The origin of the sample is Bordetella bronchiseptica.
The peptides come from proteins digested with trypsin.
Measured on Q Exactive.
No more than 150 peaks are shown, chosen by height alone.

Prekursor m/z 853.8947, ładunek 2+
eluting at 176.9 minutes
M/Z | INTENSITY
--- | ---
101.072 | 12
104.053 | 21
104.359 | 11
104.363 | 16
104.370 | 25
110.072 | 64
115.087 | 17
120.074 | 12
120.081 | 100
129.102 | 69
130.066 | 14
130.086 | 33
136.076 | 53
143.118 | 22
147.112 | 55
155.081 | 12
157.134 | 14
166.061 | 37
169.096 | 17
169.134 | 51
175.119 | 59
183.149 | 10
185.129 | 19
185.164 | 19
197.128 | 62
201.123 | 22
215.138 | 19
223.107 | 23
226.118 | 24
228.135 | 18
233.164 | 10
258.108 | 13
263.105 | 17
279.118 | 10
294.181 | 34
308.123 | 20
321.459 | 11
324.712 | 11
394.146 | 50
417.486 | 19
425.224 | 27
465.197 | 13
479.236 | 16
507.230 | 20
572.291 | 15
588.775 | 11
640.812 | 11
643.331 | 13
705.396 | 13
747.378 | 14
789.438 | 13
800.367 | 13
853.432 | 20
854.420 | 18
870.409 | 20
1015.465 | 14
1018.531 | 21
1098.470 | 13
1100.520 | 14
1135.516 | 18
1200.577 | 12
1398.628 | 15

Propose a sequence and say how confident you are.
1. (fo)-HGGNLGQEGSVAFMFK, good, 90%

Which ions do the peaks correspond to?
101.072  Imm-Q
104.053  Imm-M
110.072  Imm-H
120.081  Imm-F
129.102  y1-H2O
130.086  y1-NH3
147.112  y1
166.061  b1
294.181  y2
394.146  b4
425.224  y3
479.236  a5
507.230  b5
572.291  y4
643.331  y5
1135.516  b12
1200.577  y11

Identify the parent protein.
Probable transcriptional regulatory protein BB1871 (BB1871, Q7WL78), residues 120 to 135.